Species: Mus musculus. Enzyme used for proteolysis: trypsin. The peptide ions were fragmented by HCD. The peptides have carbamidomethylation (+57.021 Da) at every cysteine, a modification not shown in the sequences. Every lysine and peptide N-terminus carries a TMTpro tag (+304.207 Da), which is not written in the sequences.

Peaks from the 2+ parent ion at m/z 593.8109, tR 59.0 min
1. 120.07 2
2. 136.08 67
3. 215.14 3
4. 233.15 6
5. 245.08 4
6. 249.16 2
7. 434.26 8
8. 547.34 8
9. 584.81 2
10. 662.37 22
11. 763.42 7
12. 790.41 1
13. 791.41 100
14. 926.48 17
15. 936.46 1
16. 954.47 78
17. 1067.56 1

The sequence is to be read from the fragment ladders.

Precursor record: m/z 593.8109 | charge 2+ | neutral mass 1185.607 Da.

We read the b series from the N-terminus, starting from a proton (1.007):
b1 434.26: +433.25 = E with the terminal +304.21
b2 547.34: +113.08 = L/I
b3 662.37: +115.03 = D
b4 791.41: +129.04 = E
b5 954.47: +163.06 = Y
b6 1067.56: +113.09 = L/I
Difference between MH+ less water and the last b ion: 101.04 = T

Spectrum assigned to EIDEYIT (calc. 1185.609 Da). Caveat: nothing in these steps tells L from I.

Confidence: confident, 99%
Annotated peaks: 791.41 is b4, 954.47 is b5, 136.08 is immonium Y, 662.37 is b3, 926.48 is a5, 434.26 is b1, 547.34 is b2, 763.42 is a4, 233.15 is y2, 245.08 is int. DE, 215.14 is y2-H2O, 120.07 is y1, 584.81 is precursor-H2O++, 1067.56 is b6, 936.46 is b5-H2O